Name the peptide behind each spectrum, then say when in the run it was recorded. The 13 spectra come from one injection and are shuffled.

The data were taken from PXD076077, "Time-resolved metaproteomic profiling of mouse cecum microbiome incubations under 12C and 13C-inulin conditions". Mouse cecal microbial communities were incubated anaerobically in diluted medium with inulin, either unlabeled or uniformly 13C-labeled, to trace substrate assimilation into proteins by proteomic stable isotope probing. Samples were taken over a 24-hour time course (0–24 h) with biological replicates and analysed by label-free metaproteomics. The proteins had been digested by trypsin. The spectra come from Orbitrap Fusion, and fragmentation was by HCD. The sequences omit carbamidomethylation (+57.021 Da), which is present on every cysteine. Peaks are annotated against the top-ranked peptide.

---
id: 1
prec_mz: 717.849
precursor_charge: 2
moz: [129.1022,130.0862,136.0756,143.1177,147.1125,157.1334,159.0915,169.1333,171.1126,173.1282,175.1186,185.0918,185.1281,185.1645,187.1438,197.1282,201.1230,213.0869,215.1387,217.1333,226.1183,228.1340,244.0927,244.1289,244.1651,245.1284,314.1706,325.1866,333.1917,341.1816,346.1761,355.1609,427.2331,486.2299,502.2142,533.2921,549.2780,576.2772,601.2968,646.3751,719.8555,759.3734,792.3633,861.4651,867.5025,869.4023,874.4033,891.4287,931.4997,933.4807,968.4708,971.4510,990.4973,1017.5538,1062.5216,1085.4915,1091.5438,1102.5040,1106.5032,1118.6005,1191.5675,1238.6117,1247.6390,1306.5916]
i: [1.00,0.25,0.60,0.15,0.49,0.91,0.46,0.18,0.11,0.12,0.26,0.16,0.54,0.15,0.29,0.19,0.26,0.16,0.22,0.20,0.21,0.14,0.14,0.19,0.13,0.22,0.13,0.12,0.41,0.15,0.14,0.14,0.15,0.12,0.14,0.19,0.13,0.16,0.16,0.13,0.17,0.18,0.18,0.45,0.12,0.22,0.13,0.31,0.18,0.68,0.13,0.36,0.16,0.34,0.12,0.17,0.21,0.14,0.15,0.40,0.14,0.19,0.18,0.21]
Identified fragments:
- y1 +K, 147.11
- y2 +W, 333.19
- y4 +NE, 576.28
- y7 +PFL, 933.48
- y8 +E, 1062.52
- y9 +E, 1191.57
- y10 +D, 1306.59
- b2 +KD, 244.13
- b4 +EE, 502.21
- b9, 1102.50
- y1-H2O, 129.10
- y1-NH3, 130.09
- b2-H2O, 226.12
- b3-H2O, 355.16
- internal PFLNE, 601.30
- immonium W, 159.09
Best match: KDEEPFLNEWK, probability 0.99
Recorded at 41.7 min

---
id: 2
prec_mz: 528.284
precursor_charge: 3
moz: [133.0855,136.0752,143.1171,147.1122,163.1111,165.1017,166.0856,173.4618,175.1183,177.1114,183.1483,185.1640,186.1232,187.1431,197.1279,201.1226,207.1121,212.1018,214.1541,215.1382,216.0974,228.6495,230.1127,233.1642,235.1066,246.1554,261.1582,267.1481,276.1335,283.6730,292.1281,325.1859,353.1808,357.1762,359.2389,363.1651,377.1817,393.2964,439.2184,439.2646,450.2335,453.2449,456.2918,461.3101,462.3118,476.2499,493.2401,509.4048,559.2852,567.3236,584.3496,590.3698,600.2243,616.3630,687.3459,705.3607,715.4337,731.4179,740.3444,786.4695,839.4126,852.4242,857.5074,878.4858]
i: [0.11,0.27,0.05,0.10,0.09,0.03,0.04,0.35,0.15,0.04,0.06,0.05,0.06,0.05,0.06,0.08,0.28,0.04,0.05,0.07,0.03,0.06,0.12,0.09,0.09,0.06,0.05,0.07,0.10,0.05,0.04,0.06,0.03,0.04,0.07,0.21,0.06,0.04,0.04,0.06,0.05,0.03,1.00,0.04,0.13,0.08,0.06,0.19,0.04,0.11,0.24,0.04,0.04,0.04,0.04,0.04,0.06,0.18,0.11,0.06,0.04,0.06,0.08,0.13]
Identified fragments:
- y1 +R, 175.12
- y2 +A, 246.16
- y3 +L, 359.24
- y4 +P, 456.29
- y4^2+, 228.65
- y5 +Q, 584.35
- y6 +F, 731.42
- y7 +F, 878.49
- b2 +AY, 235.11
- b3 +Q, 363.17
- b4 +I, 476.25
- b6 +TQ, 705.36
- b7 +F, 852.42
- y4-NH3, 439.26
- y5-NH3, 567.32
- b5-H2O, 559.29
- b6-H2O, 687.35
- a2, 207.11
- internal IT-CO, 187.14
- internal IT-H2O, 197.13
- internal TQ-H2O, 212.10
- internal IT, 215.14
- internal TQ, 230.11
- internal QF, 276.13
- internal YQ, 292.13
- internal TQF, 377.18
- immonium Y, 136.08
Best match: AYQITQFFQPLAR, probability 0.99
Recorded at 72.7 min

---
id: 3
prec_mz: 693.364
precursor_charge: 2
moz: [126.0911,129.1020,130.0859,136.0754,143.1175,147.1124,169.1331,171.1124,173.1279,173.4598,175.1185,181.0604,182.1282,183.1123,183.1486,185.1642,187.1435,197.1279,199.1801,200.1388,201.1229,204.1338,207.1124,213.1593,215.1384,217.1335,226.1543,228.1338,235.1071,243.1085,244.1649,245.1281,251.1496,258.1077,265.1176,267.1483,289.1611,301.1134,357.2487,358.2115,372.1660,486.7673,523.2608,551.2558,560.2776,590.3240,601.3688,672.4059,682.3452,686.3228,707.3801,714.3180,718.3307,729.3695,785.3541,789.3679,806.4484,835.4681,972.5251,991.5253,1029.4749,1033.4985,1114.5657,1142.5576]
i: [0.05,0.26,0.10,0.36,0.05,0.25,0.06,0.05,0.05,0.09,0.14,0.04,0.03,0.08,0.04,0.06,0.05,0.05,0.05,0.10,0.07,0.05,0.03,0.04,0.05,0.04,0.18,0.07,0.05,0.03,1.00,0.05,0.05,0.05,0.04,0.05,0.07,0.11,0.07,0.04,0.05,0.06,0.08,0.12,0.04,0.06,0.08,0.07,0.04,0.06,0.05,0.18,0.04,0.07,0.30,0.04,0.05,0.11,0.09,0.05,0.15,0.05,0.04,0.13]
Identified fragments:
- y1 +K, 147.11
- y2 +P, 244.16
- y3 +L, 357.25
- y5 +PF, 601.37
- y6 +A, 672.41
- y7 +Y, 835.47
- y8 +H, 972.53
- y8^2+, 486.77
- b3 +DGQ, 301.11
- b5 +LH, 551.26
- b6 +Y, 714.32
- b7 +A, 785.35
- b9 +PF, 1029.47
- b10 +L, 1142.56
- y1-H2O, 129.10
- y1-NH3, 130.09
- y2-H2O, 226.15
- a5, 523.26
- a6, 686.32
- a10, 1114.57
- internal YA-CO, 207.11
- internal PF-CO, 217.13
- internal YA, 235.11
- internal PF, 245.13
- internal LH, 251.15
- internal PFL, 358.21
- internal HYA, 372.17
- immonium Y, 136.08
Best match: DGQLHYAPFLPK, probability 0.99
Recorded at 44.3 min

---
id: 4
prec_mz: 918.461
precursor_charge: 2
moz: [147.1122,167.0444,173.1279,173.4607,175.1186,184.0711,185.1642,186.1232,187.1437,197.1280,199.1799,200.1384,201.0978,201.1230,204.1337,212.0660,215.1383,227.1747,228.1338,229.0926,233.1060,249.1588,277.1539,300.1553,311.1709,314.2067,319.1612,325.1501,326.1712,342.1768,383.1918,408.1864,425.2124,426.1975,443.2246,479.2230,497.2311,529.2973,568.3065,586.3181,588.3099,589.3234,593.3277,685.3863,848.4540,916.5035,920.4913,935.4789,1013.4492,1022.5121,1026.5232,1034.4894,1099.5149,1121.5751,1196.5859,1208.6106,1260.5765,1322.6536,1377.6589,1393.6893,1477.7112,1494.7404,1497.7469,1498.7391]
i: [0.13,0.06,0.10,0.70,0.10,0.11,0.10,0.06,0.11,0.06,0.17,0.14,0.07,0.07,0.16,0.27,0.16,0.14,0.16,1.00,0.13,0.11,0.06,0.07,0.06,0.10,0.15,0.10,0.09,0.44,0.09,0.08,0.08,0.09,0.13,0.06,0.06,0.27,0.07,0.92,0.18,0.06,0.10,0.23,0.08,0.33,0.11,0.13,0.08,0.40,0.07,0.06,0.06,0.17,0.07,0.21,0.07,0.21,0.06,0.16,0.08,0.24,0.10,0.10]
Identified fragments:
- y1 +K, 147.11
- y2 +G, 204.13
- y3 +D, 319.16
- y5 +PL, 529.30
- y6 +G, 586.32
- y7 +V, 685.39
- y8 +Y, 848.45
- y9 +S, 935.48
- y10 +S, 1022.51
- y11 +V, 1121.58
- y12 +S, 1208.61
- y13 +N, 1322.65
- y14 +A, 1393.69
- y15 +T, 1494.74
- b2 +NN, 229.09
- b3 +I, 342.18
- b4 +T, 443.22
- y2-H2O, 186.12
- y6-H2O, 568.31
- y15-NH3, 1477.71
- b2-NH3, 212.07
- b3-NH3, 325.15
- b4-H2O, 425.21
- b4-NH3, 426.20
- b5-NH3, 497.23
- a2, 201.10
- internal IT-CO, 187.14
- internal IT-H2O, 197.13
- internal NI-CO, 200.14
- internal IT, 215.14
- internal NI, 228.13
- internal PLD, 326.17
- internal GPLD, 383.19
Best match: NNITANSVSSYVGPLDGK, probability 0.99
Recorded at 47.5 min

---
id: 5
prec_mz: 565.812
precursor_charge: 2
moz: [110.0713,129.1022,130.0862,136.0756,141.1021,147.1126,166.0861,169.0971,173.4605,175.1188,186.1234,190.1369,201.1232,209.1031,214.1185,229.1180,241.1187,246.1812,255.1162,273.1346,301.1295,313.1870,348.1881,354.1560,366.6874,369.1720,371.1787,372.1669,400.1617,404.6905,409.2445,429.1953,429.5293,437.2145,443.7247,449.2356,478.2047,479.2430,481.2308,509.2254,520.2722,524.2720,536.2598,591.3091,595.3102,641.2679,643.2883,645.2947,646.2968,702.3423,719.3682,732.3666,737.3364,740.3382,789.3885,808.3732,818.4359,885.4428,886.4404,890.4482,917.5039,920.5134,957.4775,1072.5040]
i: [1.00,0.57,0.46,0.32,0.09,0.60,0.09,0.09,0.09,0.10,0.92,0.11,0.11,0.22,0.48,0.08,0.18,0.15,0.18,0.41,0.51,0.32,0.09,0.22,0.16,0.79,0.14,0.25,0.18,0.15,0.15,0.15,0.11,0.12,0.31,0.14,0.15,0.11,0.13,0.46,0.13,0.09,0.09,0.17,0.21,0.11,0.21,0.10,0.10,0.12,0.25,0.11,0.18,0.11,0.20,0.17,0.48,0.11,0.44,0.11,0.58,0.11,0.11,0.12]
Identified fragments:
- y1 +K, 147.11
- y4 +GSG, 348.19
- y5 +T, 449.24
- y6 +A, 520.27
- y7 +A, 591.31
- y8 +Q, 719.37
- y9 +V, 818.44
- y10 +V, 917.50
- b2 +NV, 214.12
- b3 +V, 313.19
- y1-H2O, 129.10
- y1-NH3, 130.09
- y8-NH3, 702.34
- a2, 186.12
Best match: NVVVQAATGSGK, probability 0.99
Looks chimeric with: HYAHIDAPGHADYVK, 3+, precursor 565.27. Ions: y2 246.18, b2 301.13, b3 372.17, y3 409.24, b4 509.23, y4 524.27, y5 595.31, y6 732.37, b6 737.34, y7 789.39, b7 808.37, y8 886.44, y9 957.48, y10 1072.50
Recorded at 13.4 min

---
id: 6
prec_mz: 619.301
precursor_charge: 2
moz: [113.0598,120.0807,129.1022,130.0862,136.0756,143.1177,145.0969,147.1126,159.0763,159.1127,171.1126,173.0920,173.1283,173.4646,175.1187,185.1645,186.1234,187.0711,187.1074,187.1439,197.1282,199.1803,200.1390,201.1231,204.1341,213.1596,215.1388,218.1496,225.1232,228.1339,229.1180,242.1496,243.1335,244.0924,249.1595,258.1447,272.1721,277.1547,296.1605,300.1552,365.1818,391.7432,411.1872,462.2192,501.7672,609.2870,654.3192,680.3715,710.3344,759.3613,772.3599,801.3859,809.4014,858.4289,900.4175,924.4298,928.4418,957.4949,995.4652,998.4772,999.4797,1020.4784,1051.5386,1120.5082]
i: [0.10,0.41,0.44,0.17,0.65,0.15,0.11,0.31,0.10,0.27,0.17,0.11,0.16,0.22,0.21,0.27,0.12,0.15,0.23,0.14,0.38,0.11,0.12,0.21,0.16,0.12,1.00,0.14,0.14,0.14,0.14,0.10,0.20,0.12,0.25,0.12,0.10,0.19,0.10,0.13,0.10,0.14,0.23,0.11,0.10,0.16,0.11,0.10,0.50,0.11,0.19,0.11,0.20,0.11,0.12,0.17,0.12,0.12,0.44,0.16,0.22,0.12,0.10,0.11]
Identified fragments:
- y1 +K, 147.11
- y2 +A, 218.15
- y4 +DE, 462.22
- y5 +F, 609.29
- y6 +T, 710.33
- y7 +V, 809.40
- y8 +D, 924.43
- y9 +A, 995.47
- b2 +EI, 243.13
- y1-H2O, 129.10
- y1-NH3, 130.09
- y2-H2O, 200.14
- y2-NH3, 201.12
- b2-H2O, 225.12
- b3-H2O, 296.16
- b4-H2O, 411.19
- a2, 215.14
- internal IAD, 300.16
- immonium F, 120.08
Best match: EIADVTFDEAK, probability 0.99
Recorded at 35.3 min

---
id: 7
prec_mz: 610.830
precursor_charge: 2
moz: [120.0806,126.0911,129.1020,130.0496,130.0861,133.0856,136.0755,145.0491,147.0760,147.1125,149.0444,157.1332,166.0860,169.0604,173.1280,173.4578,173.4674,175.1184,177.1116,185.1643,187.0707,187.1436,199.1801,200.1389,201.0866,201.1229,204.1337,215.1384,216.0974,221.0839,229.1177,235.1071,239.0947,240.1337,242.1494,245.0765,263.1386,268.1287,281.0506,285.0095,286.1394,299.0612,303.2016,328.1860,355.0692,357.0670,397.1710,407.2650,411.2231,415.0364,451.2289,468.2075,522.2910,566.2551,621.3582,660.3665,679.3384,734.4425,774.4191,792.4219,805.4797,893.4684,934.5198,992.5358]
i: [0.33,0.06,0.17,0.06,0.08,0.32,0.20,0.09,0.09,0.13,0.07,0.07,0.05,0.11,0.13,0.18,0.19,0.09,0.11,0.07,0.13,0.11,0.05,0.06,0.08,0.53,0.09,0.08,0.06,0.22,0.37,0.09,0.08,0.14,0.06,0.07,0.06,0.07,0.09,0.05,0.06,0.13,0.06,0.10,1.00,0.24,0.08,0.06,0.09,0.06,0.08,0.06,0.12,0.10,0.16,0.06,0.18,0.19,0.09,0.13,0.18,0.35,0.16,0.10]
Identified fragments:
- y1 +R, 175.12
- y3 +FE, 451.23
- y4 +D, 566.26
- y5 +L, 679.34
- y6 +I, 792.42
- y7 +T, 893.47
- y8 +V, 992.54
- b2 +DL, 229.12
- b3 +V, 328.19
- y6-H2O, 774.42
- b4-H2O, 411.22
- a2, 201.12
- immonium F, 120.08
Best match: DLVTILDFER, probability 0.99
Recorded at 74.7 min

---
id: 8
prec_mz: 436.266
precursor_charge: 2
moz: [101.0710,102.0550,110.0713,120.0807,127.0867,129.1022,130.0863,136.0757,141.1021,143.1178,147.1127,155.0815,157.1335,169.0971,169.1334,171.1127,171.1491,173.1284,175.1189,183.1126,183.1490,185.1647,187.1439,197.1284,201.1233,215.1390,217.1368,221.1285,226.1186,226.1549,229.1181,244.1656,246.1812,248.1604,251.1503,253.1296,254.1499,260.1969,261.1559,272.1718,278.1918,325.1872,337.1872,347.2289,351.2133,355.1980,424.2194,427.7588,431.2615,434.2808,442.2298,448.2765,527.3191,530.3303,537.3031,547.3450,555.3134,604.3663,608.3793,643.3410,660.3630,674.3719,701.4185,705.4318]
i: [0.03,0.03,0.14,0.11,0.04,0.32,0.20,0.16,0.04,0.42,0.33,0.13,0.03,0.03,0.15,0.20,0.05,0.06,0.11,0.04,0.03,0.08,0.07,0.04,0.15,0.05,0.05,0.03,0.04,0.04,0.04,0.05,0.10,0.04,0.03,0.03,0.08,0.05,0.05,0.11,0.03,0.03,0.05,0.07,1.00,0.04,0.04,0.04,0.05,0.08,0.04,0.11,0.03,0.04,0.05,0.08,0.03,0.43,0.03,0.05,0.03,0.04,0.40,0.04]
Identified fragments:
- y1 +K, 147.11
- y2 +L, 260.20
- y3 +S, 347.23
- y4 +T, 448.28
- y5 +V, 547.35
- y6 +G, 604.37
- y7 +P, 701.42
- y7^2+, 351.21
- b2 +VA, 171.11
- b4 +PG, 325.19
- y1-H2O, 129.10
- y1-NH3, 130.09
- a2, 143.12
- internal PG-CO, 127.09
- internal AP-CO, 141.10
- internal PG, 155.08
- internal AP, 169.10
- internal VT-CO, 173.13
- internal VT-H2O, 183.11
- internal VT, 201.12
- internal APG, 226.12
- internal PGV, 254.15
- internal PGVT, 355.20
- internal PGVTS, 442.23
- internal PGVTSL, 555.31
Best match: VAPGVTSLK, probability 0.99
Recorded at 15.1 min

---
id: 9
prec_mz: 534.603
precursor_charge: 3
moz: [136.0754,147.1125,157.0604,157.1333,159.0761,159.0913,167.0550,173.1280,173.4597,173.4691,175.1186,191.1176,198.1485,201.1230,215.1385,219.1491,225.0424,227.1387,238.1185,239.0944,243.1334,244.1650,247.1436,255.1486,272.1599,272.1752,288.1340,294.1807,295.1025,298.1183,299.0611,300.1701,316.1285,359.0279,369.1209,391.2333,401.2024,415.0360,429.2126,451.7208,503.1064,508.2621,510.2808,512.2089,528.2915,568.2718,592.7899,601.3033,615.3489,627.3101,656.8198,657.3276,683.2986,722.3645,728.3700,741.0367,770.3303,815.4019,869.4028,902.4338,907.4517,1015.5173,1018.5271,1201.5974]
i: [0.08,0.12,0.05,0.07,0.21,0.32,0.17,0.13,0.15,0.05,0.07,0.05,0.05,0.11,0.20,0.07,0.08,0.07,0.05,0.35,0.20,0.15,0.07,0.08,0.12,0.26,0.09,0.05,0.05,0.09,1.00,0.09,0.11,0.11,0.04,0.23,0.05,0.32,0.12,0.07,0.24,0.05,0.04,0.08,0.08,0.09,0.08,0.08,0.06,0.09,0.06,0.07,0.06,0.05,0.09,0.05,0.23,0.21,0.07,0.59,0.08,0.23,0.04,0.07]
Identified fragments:
- y1 +K, 147.11
- y2 +F, 294.18
- y3 +P, 391.23
- y4 +H, 528.29
- y5 +E, 657.33
- y6 +A, 728.37
- y7 +S, 815.40
- y8 +S, 902.43
- y8^2+, 451.72
- y9 +L, 1015.52
- y9^2+, 508.26
- y10 +W, 1201.60
- y10^2+, 601.30
- y12^2+ +LE, 722.36
- b2 +SA, 159.08
- b3 +L, 272.16
- b4 +E, 401.20
- y4-H2O, 510.28
- y10-NH3^2+, 592.79
- y11-H2O^2+, 656.82
- a3, 244.17
- internal LEW, 429.21
- immonium W, 159.09
Best match: SALEWLSSAEHPFK, probability 0.99
Recorded at 61.6 min

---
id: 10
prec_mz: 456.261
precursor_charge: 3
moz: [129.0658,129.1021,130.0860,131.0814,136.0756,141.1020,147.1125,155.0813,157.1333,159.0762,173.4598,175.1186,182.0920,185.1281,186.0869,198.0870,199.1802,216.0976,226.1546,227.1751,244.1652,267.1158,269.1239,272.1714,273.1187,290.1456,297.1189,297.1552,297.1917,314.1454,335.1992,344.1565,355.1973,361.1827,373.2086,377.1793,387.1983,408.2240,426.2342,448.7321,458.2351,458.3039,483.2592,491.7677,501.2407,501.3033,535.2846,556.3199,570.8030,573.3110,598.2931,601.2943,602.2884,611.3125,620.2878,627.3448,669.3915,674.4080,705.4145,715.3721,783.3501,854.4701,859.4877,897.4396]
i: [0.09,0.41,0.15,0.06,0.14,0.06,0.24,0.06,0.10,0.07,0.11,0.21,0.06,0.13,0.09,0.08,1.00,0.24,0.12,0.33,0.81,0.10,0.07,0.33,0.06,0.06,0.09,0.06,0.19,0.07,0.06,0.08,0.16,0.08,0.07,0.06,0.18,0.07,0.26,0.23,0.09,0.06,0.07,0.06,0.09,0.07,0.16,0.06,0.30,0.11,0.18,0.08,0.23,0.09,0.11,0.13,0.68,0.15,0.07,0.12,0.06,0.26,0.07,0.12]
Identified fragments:
- y1 +K, 147.11
- y2 +P, 244.17
- y3 +E, 373.21
- y4 +K, 501.30
- y6 +PA, 669.39
- y6^2+, 335.20
- y8 +GQ, 854.47
- y9^2+ +Q, 491.77
- y10^2+ +S, 535.28
- y11^2+ +A, 570.80
- y12^2+ +L, 627.34
- b2 +IL, 227.18
- y1-H2O, 129.10
- y1-NH3, 130.09
- y2-H2O, 226.15
- y3-H2O, 355.20
- y9-NH3^2+, 483.26
- a2, 199.18
- internal AS-CO, 131.08
- internal LA-CO, 157.13
- internal AS, 159.08
- internal LA, 185.13
- internal QG, 186.09
- internal SQ-H2O, 198.09
- internal SQ, 216.10
- internal SQG, 273.12
- internal QPA, 297.16
- internal PAK, 297.19
- internal QGQ, 314.15
- internal ASQG, 344.16
- internal PAKE, 426.23
Best match: ILASQGQPAKEPK, probability 0.99
Recorded at 9.3 min

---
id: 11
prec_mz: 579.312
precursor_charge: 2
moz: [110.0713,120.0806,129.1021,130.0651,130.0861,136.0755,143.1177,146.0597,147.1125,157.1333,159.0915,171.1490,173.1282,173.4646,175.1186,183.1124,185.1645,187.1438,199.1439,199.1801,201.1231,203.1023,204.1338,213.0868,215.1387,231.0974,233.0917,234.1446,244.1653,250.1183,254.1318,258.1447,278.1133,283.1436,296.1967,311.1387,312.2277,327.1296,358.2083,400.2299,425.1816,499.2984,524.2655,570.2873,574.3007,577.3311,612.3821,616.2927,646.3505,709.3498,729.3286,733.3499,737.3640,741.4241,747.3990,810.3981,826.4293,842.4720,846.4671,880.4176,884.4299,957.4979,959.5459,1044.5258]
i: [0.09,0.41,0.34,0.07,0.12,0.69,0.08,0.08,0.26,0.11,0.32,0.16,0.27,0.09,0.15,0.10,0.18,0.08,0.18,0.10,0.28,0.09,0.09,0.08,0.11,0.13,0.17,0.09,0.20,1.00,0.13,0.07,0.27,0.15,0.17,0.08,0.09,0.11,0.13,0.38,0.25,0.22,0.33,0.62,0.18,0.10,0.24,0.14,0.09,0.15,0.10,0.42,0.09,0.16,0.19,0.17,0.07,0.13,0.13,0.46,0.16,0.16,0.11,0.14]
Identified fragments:
- y1 +R, 175.12
- y4 +PGA, 400.23
- y5 +V, 499.30
- y6 +I, 612.38
- y7 +E, 741.42
- y8 +T, 842.47
- y9 +D, 957.50
- y10 +S, 1044.53
- b2 +IS, 201.12
- b2-H2O, 183.11
- a2, 173.13
Best match: ISDTEIVPGAR, probability 0.99
Looks chimeric with: NYFYPDNPK, 2+, precursor 579.27. Ions: y1 147.11, y2 244.17, b2 278.11, y3 358.21, b3 425.18, y5 570.29, y6 733.35, y7 880.42
Recorded at 26.2 min

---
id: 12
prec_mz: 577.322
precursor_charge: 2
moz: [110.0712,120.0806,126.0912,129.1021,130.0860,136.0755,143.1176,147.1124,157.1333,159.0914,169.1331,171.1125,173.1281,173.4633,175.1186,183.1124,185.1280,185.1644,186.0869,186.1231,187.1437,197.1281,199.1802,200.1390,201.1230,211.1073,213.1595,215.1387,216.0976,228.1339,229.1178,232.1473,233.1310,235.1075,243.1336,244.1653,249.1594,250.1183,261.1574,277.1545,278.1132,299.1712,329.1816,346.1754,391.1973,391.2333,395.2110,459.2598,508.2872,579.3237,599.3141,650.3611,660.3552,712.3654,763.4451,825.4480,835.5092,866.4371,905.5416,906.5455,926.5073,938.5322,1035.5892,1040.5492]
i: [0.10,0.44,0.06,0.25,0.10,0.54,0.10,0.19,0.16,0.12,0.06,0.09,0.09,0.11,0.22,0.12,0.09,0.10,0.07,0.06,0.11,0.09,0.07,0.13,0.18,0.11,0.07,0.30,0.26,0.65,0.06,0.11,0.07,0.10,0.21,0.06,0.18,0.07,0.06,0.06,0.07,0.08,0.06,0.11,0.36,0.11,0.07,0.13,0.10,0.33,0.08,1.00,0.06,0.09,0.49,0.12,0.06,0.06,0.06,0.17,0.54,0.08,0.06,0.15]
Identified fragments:
- y1 +R, 175.12
- y4 +SFV, 508.29
- y5 +A, 579.32
- y6 +A, 650.36
- y7 +I, 763.45
- y8 +Y, 926.51
- y9 +N, 1040.55
- b2 +IN, 228.13
- b3 +Y, 391.20
- b2-NH3, 211.11
- a2, 200.14
- internal IA-CO, 157.13
- internal IA, 185.13
- internal SF, 235.11
- internal YI-CO, 249.16
- internal NY-CO, 250.12
- internal YI, 277.15
- internal NY, 278.11
- immonium F, 120.08
- immonium Y, 136.08
Best match: INYIAASFVR, probability 0.99
Recorded at 48.1 min

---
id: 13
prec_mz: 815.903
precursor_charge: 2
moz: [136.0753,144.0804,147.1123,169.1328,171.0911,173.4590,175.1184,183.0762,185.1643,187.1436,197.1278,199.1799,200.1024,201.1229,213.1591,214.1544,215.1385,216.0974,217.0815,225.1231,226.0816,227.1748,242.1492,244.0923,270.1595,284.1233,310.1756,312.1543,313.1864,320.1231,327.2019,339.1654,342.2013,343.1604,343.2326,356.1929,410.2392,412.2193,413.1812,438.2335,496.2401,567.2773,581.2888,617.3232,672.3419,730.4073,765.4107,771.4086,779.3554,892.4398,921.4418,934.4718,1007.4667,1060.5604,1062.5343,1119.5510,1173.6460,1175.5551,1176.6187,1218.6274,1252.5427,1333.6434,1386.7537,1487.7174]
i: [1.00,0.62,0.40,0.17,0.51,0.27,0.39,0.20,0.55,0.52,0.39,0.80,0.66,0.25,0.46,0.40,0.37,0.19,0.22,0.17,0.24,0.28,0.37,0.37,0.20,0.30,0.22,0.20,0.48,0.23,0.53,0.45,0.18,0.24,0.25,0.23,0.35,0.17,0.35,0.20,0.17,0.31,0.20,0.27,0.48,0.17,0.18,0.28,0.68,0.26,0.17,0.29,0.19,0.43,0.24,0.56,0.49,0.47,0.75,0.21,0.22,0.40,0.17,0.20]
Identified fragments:
- y1 +K, 147.11
- y2 +Y, 310.18
- y4 +GE, 496.24
- y5 +A, 567.28
- y7 +PD, 779.36
- y8 +L, 892.44
- y9 +D, 1007.47
- y11 +PA, 1175.56
- b2 +LI, 227.17
- b3 +D, 342.20
- b4-H2O, 438.23
- a2, 199.18
- internal DAG, 244.09
- internal PAD, 284.12
- internal IDN, 343.16
- immonium Y, 136.08
Best match: LIDNPADLPDAGEYK, probability 0.99
Recorded at 45.4 min